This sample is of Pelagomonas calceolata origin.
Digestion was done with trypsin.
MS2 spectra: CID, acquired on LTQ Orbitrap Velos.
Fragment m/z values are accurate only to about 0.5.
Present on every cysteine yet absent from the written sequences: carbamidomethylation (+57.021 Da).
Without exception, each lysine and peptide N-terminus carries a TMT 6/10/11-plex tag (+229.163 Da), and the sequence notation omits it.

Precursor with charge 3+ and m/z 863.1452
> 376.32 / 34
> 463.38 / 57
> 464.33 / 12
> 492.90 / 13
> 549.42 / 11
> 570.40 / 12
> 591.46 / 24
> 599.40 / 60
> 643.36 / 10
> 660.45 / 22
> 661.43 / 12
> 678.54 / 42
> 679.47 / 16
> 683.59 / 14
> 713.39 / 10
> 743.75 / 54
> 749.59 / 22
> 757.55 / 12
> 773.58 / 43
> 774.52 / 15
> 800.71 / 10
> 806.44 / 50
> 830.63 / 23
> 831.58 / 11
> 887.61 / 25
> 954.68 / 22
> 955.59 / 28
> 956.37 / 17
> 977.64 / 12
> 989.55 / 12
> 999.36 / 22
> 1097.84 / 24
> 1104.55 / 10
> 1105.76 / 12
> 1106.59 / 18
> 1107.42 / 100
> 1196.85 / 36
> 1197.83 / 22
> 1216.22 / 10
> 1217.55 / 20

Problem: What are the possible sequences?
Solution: STELLGGPLVDLDALDASQSK
ID confidence: 99%

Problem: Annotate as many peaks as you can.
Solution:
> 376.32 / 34 y1
> 463.38 / 57 y2
> 464.33 / 12 y2 13C
> 492.90 / 13 b8++
> 549.42 / 11 unknown
> 570.40 / 12 unknown
> 591.46 / 24 y3
> 599.40 / 60 unknown
> 643.36 / 10 unknown
> 660.45 / 22 b4
> 661.43 / 12 b4 13C
> 678.54 / 42 y4
> 679.47 / 16 y4 13C
> 683.59 / 14 unknown
> 713.39 / 10 b12++
> 743.75 / 54 unknown
> 749.59 / 22 y5
> 757.55 / 12 unknown
> 773.58 / 43 b5
> 774.52 / 15 b5 13C
> 800.71 / 10 unknown
> 806.44 / 50 b14++
> 830.63 / 23 b6
> 831.58 / 11 b6 13C
> 887.61 / 25 b7
> 954.68 / 22 unknown
> 955.59 / 28 b17++ or y17-H2O++
> 956.37 / 17 unknown
> 977.64 / 12 y7
> 989.55 / 12 unknown
> 999.36 / 22 b18++
> 1097.84 / 24 b9 or b20-H2O++
> 1104.55 / 10 unknown
> 1105.76 / 12 unknown
> 1106.59 / 18 b20++
> 1107.42 / 100 unknown
> 1196.85 / 36 b10
> 1197.83 / 22 b10 13C
> 1216.22 / 10 unknown
> 1217.55 / 20 unknown

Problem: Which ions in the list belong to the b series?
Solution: b4, b5, b6, b7, b8, b10, b12, b14, b18 and b20.